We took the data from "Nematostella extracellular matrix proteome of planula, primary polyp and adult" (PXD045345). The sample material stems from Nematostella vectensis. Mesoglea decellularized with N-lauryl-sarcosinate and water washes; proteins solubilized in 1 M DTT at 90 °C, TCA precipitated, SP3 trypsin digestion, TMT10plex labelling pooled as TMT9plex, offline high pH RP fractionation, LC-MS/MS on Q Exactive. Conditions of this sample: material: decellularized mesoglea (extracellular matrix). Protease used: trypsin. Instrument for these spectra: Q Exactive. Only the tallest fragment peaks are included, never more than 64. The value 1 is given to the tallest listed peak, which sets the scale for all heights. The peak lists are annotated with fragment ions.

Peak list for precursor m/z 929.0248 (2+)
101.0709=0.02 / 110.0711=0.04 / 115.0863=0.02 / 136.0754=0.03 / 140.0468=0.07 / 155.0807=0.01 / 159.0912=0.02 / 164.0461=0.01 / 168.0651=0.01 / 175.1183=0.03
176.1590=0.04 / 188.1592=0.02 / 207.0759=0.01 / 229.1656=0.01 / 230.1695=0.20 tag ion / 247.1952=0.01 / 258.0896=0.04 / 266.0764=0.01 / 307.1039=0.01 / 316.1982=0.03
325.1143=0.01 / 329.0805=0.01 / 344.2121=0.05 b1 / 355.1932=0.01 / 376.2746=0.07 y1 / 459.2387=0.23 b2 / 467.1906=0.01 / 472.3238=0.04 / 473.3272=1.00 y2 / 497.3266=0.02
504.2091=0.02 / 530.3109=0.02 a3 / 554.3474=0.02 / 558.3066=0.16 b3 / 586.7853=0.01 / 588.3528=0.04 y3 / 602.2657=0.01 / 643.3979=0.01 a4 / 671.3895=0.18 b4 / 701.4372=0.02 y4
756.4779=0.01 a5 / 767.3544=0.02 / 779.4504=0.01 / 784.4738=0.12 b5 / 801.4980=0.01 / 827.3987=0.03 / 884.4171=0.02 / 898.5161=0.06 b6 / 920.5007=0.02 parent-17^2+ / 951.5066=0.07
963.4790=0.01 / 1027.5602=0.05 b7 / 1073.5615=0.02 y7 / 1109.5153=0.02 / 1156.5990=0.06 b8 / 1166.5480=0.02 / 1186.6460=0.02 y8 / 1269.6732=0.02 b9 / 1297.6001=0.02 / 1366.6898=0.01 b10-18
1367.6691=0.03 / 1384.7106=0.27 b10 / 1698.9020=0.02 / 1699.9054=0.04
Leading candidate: [+229.1629]-NDVLLNEEIDPK[+229.1629]
Est. probability: 99%
Elemental formula: C76[13C]8H139N17[15N]2O27 | Precursor error: +2.9 ppm | Explained intensity: 74% | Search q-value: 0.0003 | Protein: Kinesin-like protein (NEMVEDRAFT_v1g217410, A7STU5) | Protein positions: 345-356 | Taxon: Nematostella vectensis